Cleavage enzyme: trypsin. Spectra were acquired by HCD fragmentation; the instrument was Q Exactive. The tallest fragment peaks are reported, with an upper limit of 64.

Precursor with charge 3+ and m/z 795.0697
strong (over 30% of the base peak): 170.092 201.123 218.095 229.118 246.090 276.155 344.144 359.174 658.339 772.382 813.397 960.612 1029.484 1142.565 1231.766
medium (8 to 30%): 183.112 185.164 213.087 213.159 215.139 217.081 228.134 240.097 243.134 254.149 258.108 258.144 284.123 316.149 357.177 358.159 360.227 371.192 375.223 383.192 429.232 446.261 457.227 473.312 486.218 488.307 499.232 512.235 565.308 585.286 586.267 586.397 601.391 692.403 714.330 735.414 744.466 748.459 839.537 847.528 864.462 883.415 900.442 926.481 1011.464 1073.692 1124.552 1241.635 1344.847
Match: DLDLEQVISEVLEQNPDAVEK, probability 0.99
Monoisotopic mass: 2382.1802 Da; Error: +3.0 ppm; Bonds covered: 16 of 20; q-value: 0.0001; Source protein: Aspartyl/glutamyl-tRNA(Asn/Gln) amidotransferase subunit B (gatB, B5Y6U9); Measured neutral mass: 2382.187 Da; Order not fixed by the main ion series: D1-L2, S9-E10, P16-D17, E20-K21
Labelled peaks: internal VI-CO at 185.164 | a2 at 201.123 | internal PD at 213.087 | internal VI at 213.159 | internal LE-CO at 215.139 | internal SE at 217.081 | internal QV at 228.134 | b2 at 229.118 | internal EQ-H2O at 240.097 | internal LE at 243.134 | internal EQ at 258.108 | y2-H2O at 258.144 | y2 at 276.155 | internal PDA at 284.123 | a3 at 316.149 | b3 at 344.144 | internal EQV at 357.177 | internal DLE at 358.159 | internal LEQ at 371.192 | y3 at 375.223 | internal PDAV at 383.192 | y4-NH3 at 429.232 | y4 at 446.261 | b4 at 457.227 | internal DLEQ at 486.218 | internal PDAVE at 512.235 | b5 at 586.267 | y6 at 658.339 | b6 at 714.330 | y7 at 772.382 | b7 at 813.397 | y8-NH3 at 883.415 | y8 at 900.442 | b8 at 926.481 | y9-H2O at 1011.464 | y9 at 1029.484 | b10-H2O at 1124.552 | b10 at 1142.565 | b11 at 1241.635